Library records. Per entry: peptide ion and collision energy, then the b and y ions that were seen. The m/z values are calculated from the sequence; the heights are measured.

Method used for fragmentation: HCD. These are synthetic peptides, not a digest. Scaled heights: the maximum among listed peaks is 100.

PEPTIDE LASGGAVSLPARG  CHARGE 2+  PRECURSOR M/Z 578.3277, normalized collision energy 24
185.128;41 <b2>
232.140;2 <y2>
272.160;13 <b3>
303.178;1 <y3>
329.182;4 <b4>
386.203;7 <b5>
400.230;64 <y4>
457.241;21 <b6>
486.267;25 <y11^2>
513.314;22 <y5>
521.786;9 <y12^2>
540.812;3 <b12^2>
556.309;24 <b7>
600.346;100 <y6>
643.341;6 <b8>
699.415;43 <y7>
756.425;5 <b9>
770.452;11 <y8>
827.473;12 <y9>
884.495;15 <y10>
971.527;35 <y11>
1042.564;5 <y12>

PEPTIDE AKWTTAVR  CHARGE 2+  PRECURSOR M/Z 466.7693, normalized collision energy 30
175.119;5 <y1>
200.139;22 <b2>
274.187;1 <y2>
345.224;2 <y3>
386.219;7 <b3>
431.251;9 <y7^2>
446.272;10 <y4>
547.320;35 <y5>
733.399;100 <y6>

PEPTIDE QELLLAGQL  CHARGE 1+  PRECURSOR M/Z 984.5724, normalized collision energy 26
258.108;20 <b2>
260.160;8 <y2>
317.182;8 <y3>
371.193;61 <b3>
388.219;17 <y4>
484.277;100 <b4>
501.303;43 <y5>
597.361;74 <b5>
614.387;29 <y6>
668.398;74 <b6>
725.419;30 <b7>
727.471;17 <y7>
853.478;68 <b8>

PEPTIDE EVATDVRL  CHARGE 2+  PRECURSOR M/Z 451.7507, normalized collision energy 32
132.102;14 <y1>
229.118;11 <b2>
288.203;10 <y2>
302.177;4 <y5^2>
387.271;100 <y3>
502.298;48 <y4>
603.346;39 <y5>
674.383;84 <y6>
773.452;3 <y7>

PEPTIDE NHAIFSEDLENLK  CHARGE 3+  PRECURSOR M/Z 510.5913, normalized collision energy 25
147.113;12 <y1>
252.109;10 <b2>
260.197;4 <y2>
308.687;8 <y5^2>
323.146;22 <b3>
335.669;4 <b6^2>
366.200;6 <y6^2>
374.240;10 <y3>
400.190;2 <b7^2>
436.230;49 <b4>
457.704;4 <b8^2>
474.238;4 <y8^2>
503.282;45 <y4>
583.299;41 <b5>
616.366;29 <y5>
670.331;16 <b6>
708.362;100 <y12^2>
731.393;67 <y6>
799.373;4 <b7>
860.436;14 <y7>
914.400;18 <b8>
947.468;10 <y8>

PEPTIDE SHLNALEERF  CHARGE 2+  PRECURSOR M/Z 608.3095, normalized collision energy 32
166.086;4 <y1>
225.098;100 <b2>
322.187;5 <y2>
338.182;28 <b3>
451.230;12 <y3>
452.225;6 <b4>
523.262;5 <b5>
525.770;2 <b9^2>
564.793;15 <y9^2>
580.273;6 <y4>
636.346;1 <b6>
693.357;11 <y5>
764.394;19 <y6>
765.389;6 <b7>
878.437;62 <y7>
894.432;1 <b8>
991.521;76 <y8>